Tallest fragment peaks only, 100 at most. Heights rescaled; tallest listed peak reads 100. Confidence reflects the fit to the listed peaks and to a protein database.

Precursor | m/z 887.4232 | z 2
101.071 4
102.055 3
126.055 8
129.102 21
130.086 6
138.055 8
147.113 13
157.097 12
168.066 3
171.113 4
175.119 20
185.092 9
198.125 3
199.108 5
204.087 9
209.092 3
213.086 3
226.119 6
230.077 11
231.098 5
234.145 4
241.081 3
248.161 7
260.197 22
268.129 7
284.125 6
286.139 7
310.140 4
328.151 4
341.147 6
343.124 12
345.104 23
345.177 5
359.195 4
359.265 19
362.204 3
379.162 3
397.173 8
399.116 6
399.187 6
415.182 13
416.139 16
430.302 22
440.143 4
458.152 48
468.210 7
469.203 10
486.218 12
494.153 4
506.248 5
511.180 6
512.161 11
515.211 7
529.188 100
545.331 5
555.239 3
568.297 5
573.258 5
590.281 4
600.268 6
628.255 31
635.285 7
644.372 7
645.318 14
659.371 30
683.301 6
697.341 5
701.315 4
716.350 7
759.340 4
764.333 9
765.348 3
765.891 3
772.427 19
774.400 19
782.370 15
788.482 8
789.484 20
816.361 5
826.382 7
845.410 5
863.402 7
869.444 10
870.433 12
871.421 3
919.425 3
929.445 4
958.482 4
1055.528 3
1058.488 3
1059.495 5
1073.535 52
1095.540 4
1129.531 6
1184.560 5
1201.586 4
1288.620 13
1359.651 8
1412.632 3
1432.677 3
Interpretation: SPTEASQPIVEEEETK - very high, 99%
Modifications: none
Chemical formula: C74H120N18O32
Calculated mass: 1772.8316 Da
Precursor mass error: +0.1 ppm
Share of listed intensity explained: 30%
Bond coverage: 12 of 15
Termini: one end was not made by the enzyme
Residues whose order the peaks leave open: S1-P2, P8-I9
Fragment matches: 1073.535 is y9, 129.102 is y1-H2O, 415.182 is b4, 147.113 is y1, 1288.620 is y11, 157.097 is a2, 486.218 is b5, 185.092 is b2, 764.333 is y6, 1359.651 is y12, 397.173 is b4-H2O, 268.129 is b3-H2O, 863.402 is y7, 635.285 is y5, 286.139 is b3, 248.161 is y2, 468.210 is b5-H2O, 683.301 is b7-H2O, 399.187 is PTEA internal, 130.086 is y1-NH3, 697.341 is PIVEEE internal, 1184.560 is y10-NH3, 573.258 is b6, 506.248 is y4, 568.297 is PIVEE internal, 1201.586 is y10, 701.315 is b7, 328.151 is PTE internal, 958.482 is y8-H2O, 101.071 is Q immonium, 310.140 is PTE-H2O internal, 359.195 is y3-H2O, 102.055 is E immonium, 1055.528 is y9-H2O, 555.239 is b6-H2O

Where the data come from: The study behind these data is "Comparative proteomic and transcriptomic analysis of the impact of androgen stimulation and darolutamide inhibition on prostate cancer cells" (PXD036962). Sample source (organism): Homo sapiens. Experimental condition: strain: VCaP; material: prostate cancer cell line. The peptides come from proteins digested with trypsin. MS2 spectra: HCD, acquired on Q Exactive Plus.